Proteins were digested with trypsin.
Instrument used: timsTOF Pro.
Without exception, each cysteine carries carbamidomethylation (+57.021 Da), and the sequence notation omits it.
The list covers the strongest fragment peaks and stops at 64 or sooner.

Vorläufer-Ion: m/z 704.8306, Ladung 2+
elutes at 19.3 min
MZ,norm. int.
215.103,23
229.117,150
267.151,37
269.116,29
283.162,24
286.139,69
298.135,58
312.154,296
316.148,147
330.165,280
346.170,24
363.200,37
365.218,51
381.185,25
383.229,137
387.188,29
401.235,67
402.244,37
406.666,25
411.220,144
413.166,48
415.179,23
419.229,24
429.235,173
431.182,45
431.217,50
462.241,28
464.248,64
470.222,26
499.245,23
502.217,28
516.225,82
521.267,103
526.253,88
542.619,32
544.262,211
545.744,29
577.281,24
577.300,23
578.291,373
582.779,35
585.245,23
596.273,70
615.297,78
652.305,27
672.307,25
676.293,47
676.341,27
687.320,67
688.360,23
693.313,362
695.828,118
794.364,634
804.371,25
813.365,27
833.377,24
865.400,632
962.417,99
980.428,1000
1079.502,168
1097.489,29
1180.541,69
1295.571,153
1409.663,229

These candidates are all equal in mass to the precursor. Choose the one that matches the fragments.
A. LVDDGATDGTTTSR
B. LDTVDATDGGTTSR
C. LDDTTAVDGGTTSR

Option B, LDTVDATDGGTTSR.

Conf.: 99%
Peak identities: 980.43 (y(10)) | 794.36 (y(8)) | 865.40 (y(9)) | 578.29 (y(6)) | 693.31 (y(7)) | 312.15 (b(3)-H2O) | 330.17 (b(3)) | 544.26 (b(5)) | 429.24 (b(4)) | 1079.50 (y(11)) | 1295.57 (y(13)) | 229.12 (b(2)) | 316.15 (internal-DTV) | 411.22 (b(4)-H2O) | 695.83 (precursor-H2O++) | 521.27 (y(5)) | 962.42 (y(10)-H2O) | 526.25 (b(5)-H2O) | 615.30 (b(6)) | 1180.54 (y(12)) | 286.14 (internal-VDA) | 464.25 (y(4)) | 676.29 (y(7)-NH3) | 363.20 (y(3)) | 387.19 (internal-TVDA) | 813.37 (b(8)-H2O) | 346.17 (y(3)-NH3) | 215.10 (internal-VD)